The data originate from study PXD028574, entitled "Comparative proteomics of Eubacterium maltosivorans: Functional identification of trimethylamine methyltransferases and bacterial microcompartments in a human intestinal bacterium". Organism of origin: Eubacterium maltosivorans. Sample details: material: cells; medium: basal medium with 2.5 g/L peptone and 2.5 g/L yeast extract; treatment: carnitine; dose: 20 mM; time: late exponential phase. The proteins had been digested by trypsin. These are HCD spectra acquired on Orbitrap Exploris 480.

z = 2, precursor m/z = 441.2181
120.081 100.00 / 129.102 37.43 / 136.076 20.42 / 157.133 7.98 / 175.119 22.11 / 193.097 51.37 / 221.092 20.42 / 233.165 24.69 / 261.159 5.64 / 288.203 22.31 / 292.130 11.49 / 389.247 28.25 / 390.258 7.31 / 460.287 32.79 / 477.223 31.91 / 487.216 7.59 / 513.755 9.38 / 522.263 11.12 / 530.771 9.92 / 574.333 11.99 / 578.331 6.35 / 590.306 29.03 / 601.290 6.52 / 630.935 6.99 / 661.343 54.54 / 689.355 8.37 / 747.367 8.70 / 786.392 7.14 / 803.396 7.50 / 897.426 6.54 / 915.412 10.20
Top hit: GYAIQC[Propionamide]R
Reliability: 65%
Neutral mass: 880.422 Da
Peaks accounted for: 136.076 immonium Y; 175.119 y(1); 193.097 a(2); 221.092 b(2); 292.130 b(3); 477.223 y(3); 590.306 y(4); 661.343 y(5)